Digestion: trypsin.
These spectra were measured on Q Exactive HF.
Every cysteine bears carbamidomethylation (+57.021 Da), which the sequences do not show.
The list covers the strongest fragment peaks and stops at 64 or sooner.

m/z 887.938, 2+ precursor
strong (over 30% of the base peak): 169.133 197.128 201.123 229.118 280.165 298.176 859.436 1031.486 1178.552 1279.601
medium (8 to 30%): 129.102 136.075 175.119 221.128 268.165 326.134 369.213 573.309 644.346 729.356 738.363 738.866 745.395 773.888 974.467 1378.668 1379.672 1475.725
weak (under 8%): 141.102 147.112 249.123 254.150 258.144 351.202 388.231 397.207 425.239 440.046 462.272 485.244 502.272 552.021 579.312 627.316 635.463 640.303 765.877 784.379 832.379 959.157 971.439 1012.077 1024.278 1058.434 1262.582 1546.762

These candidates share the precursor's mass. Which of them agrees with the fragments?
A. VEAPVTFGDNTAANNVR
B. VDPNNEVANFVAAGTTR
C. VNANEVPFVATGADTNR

VEAPVTFGDNTAANNVR, choice A. Ion matches (b and y): 19 for A, 1 for B and 2 for C.

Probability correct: 0.99
Marked peaks:
y1: 175.119
y3: 388.231
y4: 502.272
y5: 573.309
y6: 644.346
y7: 745.395
y8: 859.436
y9: 974.467
y10: 1031.486
y11: 1178.552
y12: 1279.601
y12^2: 640.303
y13: 1378.668
y14: 1475.725
y14^2: 738.363
y15: 1546.762
y15^2: 773.888
b2: 229.118
b4: 397.207
y4-NH3: 485.244
y6-NH3: 627.316
y12-NH3: 1262.582
y14-H2O^2: 729.356
b6-H2O: 579.312
a2: 201.123
a4: 369.213
int PV-CO: 169.133
int PV: 197.128
int TF-CO: 221.128
int TF: 249.123
int APV: 268.165
int PVT-H2O: 280.165
int PVT: 298.176
y14^2 isotope: 738.866
y13 isotope: 1379.672